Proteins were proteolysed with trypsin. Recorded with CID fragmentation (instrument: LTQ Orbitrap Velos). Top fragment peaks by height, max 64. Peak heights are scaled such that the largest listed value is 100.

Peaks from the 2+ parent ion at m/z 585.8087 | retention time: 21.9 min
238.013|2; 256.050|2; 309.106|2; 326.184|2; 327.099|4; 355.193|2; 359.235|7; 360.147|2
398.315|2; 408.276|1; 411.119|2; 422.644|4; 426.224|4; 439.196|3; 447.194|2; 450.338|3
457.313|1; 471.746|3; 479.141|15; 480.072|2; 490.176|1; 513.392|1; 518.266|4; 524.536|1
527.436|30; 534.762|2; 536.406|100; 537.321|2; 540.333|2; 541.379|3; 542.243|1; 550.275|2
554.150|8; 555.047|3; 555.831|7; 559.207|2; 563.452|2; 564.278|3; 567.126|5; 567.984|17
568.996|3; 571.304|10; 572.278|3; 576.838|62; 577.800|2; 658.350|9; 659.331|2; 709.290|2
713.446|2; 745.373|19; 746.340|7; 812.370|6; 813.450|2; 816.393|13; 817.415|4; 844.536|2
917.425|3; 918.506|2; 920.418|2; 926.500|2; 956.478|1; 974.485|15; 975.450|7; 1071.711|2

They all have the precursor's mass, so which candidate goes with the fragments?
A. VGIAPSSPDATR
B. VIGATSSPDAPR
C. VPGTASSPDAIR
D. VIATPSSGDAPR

VPGTASSPDAIR, candidate C.

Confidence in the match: secure
Peak labels: 745.373 is y(7) | 974.485 is y(10) | 816.393 is y(8) | 571.304 is y(5) | 658.350 is y(6) | 359.235 is y(3) | 812.370 is b(9) | 426.224 is b(5) | 917.425 is y(9) | 355.193 is b(4) | 956.478 is y(10)-H2O